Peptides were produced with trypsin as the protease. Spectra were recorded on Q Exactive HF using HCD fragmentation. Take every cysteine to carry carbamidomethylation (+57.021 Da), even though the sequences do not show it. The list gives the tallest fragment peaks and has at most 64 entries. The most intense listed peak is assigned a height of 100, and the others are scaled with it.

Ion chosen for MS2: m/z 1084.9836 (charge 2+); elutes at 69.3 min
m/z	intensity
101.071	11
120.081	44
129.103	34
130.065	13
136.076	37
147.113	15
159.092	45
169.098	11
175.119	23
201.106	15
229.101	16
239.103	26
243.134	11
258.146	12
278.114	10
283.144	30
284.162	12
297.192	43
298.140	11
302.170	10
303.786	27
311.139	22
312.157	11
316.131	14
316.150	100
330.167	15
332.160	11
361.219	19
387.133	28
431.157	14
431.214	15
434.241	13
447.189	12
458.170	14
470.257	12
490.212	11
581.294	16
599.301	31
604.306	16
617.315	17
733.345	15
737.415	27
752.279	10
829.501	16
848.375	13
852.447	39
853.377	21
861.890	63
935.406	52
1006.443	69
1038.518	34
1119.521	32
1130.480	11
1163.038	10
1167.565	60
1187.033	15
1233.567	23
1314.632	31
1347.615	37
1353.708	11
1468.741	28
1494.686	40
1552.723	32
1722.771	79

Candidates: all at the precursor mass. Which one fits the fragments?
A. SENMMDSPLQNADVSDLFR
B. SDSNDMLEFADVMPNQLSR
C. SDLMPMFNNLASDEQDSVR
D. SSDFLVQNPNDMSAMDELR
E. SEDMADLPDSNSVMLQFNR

C, which is SDLMPMFNNLASDEQDSVR. Count the b and y ions that match: 1 for A, 1 for B, 15 for C, 1 for D and 1 for E.

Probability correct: 99%
Assignments:
Q immonium 101.071
F immonium 120.081
y(1) 175.119
internal MP-28 201.106
internal MP 229.101
b(3)-18 298.140
b(3) 316.150
y(3) 361.219
b(4) 447.189
internal PMFN 490.212
y(5) 604.306
y(6) 733.345
y(7) 848.375
y(15)-17(2+) 853.377
y(15)(2+) 861.890
y(8) 935.406
y(9) 1006.443
y(10) 1119.521
y(11) 1233.567
y(12) 1347.615
y(13) 1494.686
y(15) 1722.771